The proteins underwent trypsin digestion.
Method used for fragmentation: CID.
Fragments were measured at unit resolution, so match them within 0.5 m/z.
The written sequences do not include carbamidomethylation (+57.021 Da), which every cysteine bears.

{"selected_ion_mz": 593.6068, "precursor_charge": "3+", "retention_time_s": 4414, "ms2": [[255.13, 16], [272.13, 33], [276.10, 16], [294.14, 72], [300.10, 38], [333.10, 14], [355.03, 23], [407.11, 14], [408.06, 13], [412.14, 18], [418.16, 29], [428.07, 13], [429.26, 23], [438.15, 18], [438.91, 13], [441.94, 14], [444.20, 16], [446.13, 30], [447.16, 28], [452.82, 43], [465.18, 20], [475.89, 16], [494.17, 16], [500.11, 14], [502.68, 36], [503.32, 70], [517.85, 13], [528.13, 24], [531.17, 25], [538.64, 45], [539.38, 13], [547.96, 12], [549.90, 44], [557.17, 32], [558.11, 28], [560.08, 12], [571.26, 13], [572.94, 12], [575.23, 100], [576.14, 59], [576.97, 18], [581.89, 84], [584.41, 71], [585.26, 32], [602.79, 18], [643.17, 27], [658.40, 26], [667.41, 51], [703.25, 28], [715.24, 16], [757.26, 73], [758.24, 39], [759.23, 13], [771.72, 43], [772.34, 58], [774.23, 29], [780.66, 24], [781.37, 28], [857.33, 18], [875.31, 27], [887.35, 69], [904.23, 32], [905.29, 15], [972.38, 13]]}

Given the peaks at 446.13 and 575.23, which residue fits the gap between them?
Difference 129.10, in line with glutamate (E) (residue mass 129.04).

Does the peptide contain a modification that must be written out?
The answer is yes: oxidation on M13.

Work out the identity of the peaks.
528.13 is y4+, 643.17 is y5+ +D, 757.26 is y6+ +N, 904.23 is y7+ +F, 452.82 is y7++, 503.32 is y8++ +T, 538.64 is y9++ +A, 602.79 is y10++ +Q, 667.41 is y11++ +E, 333.10 is b3+ +AFN, 446.13 is b4+ +I, 575.23 is b5+ +E, 703.25 is b6+ +Q, 774.23 is b7+ +A, 875.31 is b8+ +T, 438.15 is b8++, 557.17 is b5-H2O+, 857.33 is b8-H2O+, 418.16 is a4+, 758.24 is y6+ isotope, 905.29 is y7+ isotope

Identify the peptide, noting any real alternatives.
AFNIEQATFNDYM[Oxidation]AK (near certain, 99%)

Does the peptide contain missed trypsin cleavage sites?
None.